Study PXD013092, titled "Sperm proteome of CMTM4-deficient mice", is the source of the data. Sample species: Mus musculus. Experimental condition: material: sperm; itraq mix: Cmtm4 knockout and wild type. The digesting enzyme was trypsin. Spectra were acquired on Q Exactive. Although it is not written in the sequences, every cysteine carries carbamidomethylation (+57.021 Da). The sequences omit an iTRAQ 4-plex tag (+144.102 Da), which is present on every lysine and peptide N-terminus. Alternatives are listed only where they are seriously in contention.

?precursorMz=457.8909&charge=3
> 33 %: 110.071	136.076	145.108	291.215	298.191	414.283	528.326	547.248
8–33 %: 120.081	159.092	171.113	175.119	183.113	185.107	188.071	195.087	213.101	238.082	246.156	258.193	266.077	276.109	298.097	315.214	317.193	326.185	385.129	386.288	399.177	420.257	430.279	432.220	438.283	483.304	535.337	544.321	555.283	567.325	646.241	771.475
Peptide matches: {"LGVNPTSCHGW": "99%"}
PTMs: only the fixed ones
Calculated monoisotopic mass: 1370.6523 Da
Protein: L-lactate dehydrogenase C chain (Ldhc, P00342)
Residues: 178-188
Taxon: Mus musculus
Precursor neutral mass: 1370.651 Da
Peptide ends: one end was not made by the enzyme
Peak assignments: b4 528.326 | Imm-H 110.071 | b3 414.283 | whole tag 145.108 | a3 386.288 | y3 399.177 | b2 315.214 | b1 258.193 | Imm-W 159.092 | y5 646.241 | internal SCH 385.129